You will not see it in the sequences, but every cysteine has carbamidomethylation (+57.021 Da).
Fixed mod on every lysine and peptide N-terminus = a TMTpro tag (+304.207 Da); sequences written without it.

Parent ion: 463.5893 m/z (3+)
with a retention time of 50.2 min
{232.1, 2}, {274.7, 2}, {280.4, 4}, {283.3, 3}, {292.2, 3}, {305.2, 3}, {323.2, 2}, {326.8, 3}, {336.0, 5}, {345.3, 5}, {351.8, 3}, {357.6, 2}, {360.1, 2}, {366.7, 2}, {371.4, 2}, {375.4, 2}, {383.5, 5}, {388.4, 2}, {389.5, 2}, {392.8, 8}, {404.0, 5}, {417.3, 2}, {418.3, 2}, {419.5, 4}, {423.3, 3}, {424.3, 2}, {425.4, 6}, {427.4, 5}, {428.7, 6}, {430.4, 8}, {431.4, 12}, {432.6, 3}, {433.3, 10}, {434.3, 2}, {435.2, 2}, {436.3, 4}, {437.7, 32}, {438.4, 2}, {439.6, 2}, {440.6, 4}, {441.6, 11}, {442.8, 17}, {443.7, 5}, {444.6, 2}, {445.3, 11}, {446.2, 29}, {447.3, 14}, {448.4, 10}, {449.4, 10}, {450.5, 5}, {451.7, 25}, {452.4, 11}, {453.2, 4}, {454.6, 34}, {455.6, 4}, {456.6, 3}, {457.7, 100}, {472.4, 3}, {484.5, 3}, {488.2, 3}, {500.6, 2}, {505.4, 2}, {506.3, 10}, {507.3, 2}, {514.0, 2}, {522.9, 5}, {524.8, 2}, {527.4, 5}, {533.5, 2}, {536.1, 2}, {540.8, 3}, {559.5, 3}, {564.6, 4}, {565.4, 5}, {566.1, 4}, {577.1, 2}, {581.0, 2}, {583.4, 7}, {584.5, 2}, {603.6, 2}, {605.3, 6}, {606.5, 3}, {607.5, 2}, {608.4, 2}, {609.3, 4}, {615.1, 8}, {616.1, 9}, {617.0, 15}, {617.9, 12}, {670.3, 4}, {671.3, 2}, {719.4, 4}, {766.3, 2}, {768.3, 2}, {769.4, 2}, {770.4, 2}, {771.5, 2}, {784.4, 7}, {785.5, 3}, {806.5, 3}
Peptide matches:
1. NSVNSHTIGR (confidence 99%)
Molecular formula: C51[13C]7H98N18[15N]2O19; Precursor error: -2.3 ppm; Explained intensity: 31%; Source protein: Protein-glutamine gamma-glutamyltransferase E (TGM3, Q08188); Residues: 412-421; Order not fixed by the main ion series: N1-S2, I8-R10
Peak annotations:
| m/z | ion |
|---|---|
| 345.3 | y3 |
| 446.2 | y4 |
| 583.4 | y5 |
| 670.3 | y6 |
| 784.4 | y7 |
| 392.8 | y7^2 |
| 506.3 | b2 |
| 605.3 | b3 |
| 719.4 | b4 |
| 806.5 | b5 |
| 433.3 | y8-H2O^2 |
| 457.7 | p-H2O^3 |
| 507.3 | b2 13C |
| 584.5 | y5 13C |
| 671.3 | y6 13C |
| 785.5 | y7 13C |

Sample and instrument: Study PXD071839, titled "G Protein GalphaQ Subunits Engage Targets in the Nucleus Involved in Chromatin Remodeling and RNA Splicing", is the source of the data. Sample source (organism): Homo sapiens. Sample conditions: strain: HEK293A; material: cells; extract: streptavidin pulldown of biotinylated proteins; multiplexed conditions: Galphaq(Q209L)-TurboID, Galphaq(wild type)-TurboID, TurboID-CaaX control. The proteins had been digested by trypsin. Mass spectrometer Orbitrap Fusion, fragmentation CID. MS2 resolution: low (0.5 m/z tolerance).